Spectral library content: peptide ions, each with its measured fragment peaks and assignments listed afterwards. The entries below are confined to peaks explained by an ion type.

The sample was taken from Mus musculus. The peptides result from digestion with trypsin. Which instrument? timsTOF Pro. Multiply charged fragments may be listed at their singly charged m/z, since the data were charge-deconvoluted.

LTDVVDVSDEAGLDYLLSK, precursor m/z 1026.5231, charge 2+
312.153; 8 [b3-H2O] / 316.147; 7 [TDV internal] / 330.162; 32 [b3]
347.226; 14 [y3] / 401.237; 36 [a4] / 429.231; 59 [b4]
460.309; 16 [y4] / 500.304; 21 [a5] / 510.293; 6 [b5-H2O]
528.300; 52 [b5] / 615.332; 7 [a6] / 623.375; 17 [y5]
625.318; 16 [b6-H2O] / 643.327; 100 [b6] / 714.403; 18 [a7]
724.385; 19 [b7-H2O] / 738.401; 34 [y6] / 742.397; 65 [b7]
811.412; 4 [b8-H2O] / 812.409; 5 [y15^2] / 829.429; 16 [b8]
851.484; 9 [y7] / 908.507; 48 [y8] / 979.541; 31 [y9]
1073.494; 5 [b10] / 1108.596; 13 [y10] / 1144.537; 10 [b11]
1223.618; 18 [y11] / 1310.647; 79 [y12] / 1524.741; 18 [y14]
1623.810; 7 [y15]
P(correct): 99%

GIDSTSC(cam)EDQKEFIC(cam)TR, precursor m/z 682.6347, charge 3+
355.128; 9 [EDQ-H2O internal] / 373.134; 6 [EDQ internal] / 436.194; 13 [y3]
533.170; 7 [C(cam)EDQ internal] / 549.281; 22 [y4] / 696.348; 56 [y5]
777.842; 13 [y12-H2O^2] / 825.388; 97 [y6] / 837.365; 27 [y13^2]
929.375; 8 [y15-H2O^2] / 938.400; 59 [y15^2] / 953.479; 33 [y7]
1196.583; 18 [y9] / 1325.622; 12 [y10] / 1485.660; 18 [y11]
1572.679; 100 [y12] / 1656.715; 8 [y13-NH3] / 1760.764; 70 [y14]
1858.784; 36 [y15-NH3]
P(correct): 99%